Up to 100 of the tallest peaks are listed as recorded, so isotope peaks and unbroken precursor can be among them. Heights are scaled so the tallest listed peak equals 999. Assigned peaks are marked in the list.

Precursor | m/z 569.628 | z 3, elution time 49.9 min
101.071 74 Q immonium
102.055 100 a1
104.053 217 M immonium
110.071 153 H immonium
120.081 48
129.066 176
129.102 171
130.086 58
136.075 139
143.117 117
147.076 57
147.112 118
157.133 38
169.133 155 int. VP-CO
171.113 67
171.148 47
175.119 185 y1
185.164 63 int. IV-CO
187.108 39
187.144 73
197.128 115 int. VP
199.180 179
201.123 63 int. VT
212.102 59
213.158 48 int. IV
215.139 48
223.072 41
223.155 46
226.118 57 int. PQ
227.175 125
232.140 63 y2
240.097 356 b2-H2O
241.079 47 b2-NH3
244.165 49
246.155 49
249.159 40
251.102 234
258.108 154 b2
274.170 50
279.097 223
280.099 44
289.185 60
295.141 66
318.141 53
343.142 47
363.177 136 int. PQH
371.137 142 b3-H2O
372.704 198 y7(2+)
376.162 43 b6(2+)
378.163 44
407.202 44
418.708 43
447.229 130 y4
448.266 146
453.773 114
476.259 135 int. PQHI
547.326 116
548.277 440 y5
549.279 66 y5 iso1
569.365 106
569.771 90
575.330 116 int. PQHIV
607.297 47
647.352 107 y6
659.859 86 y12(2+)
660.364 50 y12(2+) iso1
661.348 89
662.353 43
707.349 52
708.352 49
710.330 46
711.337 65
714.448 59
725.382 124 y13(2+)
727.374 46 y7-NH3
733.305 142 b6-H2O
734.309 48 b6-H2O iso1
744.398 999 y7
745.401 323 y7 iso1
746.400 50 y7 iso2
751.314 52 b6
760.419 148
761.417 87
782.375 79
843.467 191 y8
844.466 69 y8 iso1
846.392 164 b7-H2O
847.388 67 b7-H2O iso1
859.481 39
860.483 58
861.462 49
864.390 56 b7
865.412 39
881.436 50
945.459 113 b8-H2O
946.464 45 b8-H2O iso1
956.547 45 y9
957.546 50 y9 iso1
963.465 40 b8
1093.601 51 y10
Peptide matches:
  EQMPQHIVPVTSQGR	confident
Modified residues: none; Elemental formula: C72H119N23O23S; Explained intensity: 59%; Bonds covered: 11 of 14; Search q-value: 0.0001; Organism: Marchantia polymorpha; Measured neutral mass: 1705.862 Da

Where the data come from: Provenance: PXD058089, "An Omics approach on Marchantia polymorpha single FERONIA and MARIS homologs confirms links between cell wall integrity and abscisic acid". Species sampled: Marchantia polymorpha. Sample details: run type: fraction series; material: thallus with rhizoids; pooled conditions: Tak-1, Tak-2, Mpfer-1, Mpmri-1; extract: strong cation exchange fractionation; fraction: SCX fraction 7. Cleaved with trypsin. Acquisition: HCD on Q Exactive Plus.